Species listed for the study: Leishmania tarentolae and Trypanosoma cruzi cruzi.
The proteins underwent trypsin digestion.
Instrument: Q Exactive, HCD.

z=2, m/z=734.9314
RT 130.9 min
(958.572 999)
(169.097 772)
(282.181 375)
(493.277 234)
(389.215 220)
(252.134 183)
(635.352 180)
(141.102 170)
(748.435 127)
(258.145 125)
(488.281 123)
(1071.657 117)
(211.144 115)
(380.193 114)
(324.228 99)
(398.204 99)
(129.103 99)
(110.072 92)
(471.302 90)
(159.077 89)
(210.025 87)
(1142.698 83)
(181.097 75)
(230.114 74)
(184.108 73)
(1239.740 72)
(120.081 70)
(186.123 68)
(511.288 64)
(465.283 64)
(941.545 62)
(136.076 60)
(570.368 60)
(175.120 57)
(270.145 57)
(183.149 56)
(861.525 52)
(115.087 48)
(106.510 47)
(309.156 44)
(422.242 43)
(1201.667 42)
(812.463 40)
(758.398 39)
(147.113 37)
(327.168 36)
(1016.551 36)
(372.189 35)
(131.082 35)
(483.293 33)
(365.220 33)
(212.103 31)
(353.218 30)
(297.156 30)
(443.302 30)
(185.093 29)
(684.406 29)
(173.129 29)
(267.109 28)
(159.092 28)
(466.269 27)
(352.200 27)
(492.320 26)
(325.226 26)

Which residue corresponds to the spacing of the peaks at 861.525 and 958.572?
They sit 97.047 apart, and that matches proline (P) (residue mass 97.053).

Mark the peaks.
- imm(F), 120.081
- y1-H2O, 129.103
- internal GT-CO, 131.082
- internal PA-CO, 141.102
- y1, 147.113
- internal GT, 159.077
- internal PA, 169.097
- internal LP-CO, 183.149
- internal LP, 211.144
- b3-H2O, 212.103
- b3, 230.114
- internal TPA-H2O, 252.134
- y2-NH3, 258.145
- internal TPA, 270.145
- internal PAL, 282.181
- b4-H2O, 309.156
- internal LPL, 324.228
- b4, 327.168
- y3-NH3, 372.189
- b5-H2O, 380.193
- y3, 389.215
- b5, 398.204
- a6, 483.293
- y4, 488.281
- internal PALPL, 492.320
- b6-H2O, 493.277
- b6, 511.288
- internal PLLFV, 570.368
- y5, 635.352
- internal PLLFVN, 684.406
- y6, 748.435
- y7, 861.525
- y8-NH3, 941.545
- y8, 958.572
- y9, 1071.657
- y10, 1142.698
- y11, 1239.740

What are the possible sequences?
AGTPALPLLFVNQK (0.99)

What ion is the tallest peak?
m/z: 958.572 | Ion: y8 | Description: the last 8 residues (PLLFVNQK), charge 1+

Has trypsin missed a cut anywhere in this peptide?
None were missed.

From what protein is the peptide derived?
Thioredoxin-like protein (LtaPh_2608400, A0A640KIY4, Leishmania tarentolae), residues 78 to 91.

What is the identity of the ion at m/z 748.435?
You are looking at y6 at m/z 748.435, which corresponds to the last 6 residues (LFVNQK), charge 1+.